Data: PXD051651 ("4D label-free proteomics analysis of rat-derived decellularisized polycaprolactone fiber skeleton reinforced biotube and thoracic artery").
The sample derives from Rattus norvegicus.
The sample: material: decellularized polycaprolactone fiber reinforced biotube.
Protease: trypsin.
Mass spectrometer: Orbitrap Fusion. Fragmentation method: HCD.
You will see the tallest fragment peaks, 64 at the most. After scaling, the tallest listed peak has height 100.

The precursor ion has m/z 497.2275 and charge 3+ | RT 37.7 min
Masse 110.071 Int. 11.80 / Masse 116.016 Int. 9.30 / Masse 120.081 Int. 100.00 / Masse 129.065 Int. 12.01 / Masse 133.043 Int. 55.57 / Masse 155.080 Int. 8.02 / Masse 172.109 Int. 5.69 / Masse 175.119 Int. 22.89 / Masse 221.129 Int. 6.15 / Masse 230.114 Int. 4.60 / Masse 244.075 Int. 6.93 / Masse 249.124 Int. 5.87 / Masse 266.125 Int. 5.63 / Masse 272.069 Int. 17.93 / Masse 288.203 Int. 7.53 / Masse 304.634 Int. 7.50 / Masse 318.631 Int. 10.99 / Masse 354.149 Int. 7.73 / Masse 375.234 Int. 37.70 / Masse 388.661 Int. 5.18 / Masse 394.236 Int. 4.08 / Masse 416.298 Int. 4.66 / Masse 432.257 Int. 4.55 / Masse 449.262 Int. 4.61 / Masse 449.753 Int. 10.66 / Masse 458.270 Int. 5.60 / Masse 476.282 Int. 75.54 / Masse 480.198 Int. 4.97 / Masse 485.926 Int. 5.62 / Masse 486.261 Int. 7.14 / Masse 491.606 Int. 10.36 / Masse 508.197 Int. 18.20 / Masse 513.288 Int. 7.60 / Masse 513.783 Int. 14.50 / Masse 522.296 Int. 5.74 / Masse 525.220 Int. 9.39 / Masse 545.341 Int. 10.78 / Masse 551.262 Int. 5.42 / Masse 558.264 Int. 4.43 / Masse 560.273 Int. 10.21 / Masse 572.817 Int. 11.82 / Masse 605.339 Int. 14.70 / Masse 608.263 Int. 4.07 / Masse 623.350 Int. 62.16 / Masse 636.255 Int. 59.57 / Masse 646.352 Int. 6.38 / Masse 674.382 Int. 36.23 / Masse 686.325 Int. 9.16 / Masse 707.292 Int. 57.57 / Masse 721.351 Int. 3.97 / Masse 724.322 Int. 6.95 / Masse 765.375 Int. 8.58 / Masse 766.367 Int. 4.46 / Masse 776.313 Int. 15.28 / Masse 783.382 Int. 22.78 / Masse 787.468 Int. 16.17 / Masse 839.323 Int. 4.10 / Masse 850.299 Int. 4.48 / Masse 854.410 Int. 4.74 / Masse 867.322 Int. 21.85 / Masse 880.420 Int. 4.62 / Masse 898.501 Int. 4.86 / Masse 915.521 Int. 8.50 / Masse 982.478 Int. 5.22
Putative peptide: (pyro)-QC(cam)VHQAC(cam)FTSLR, almost certain, 99%
Modifications: cyclisation to pyroglutamate on the N-terminus, carbamidomethylation on C2 and carbamidomethylation on C7
Chemical formula: C62H96N20O19S2
Monoisotopic mass: 1488.6602 Da
Precursor mass error: +0.3 ppm
Organism: Rattus norvegicus
Precursor neutral mass: 1488.661 Da
Residues whose order the peaks leave open: Q1-C2
Fragment ions:
mz,ion
110.071,imm. H
120.081,imm. F
133.043,imm. C(cam)
175.119,y1
221.129,internal FT-CO
244.075,a2
249.124,internal FT
266.125,internal HQ
272.069,b2
288.203,y2
318.631,b5²⁺
354.149,b6²⁺
375.234,y3
458.270,y4-H2O
476.282,y4
508.197,b4
525.220,internal C(cam)VHQ
551.262,y9-H2O²⁺
560.273,y9²⁺
605.339,y5-H2O
608.263,a5
623.350,y5
636.255,b5
707.292,b6
765.375,y6-H2O
783.382,y6
839.323,a7
850.299,b7-NH3
854.410,y7
867.322,b7
982.478,y8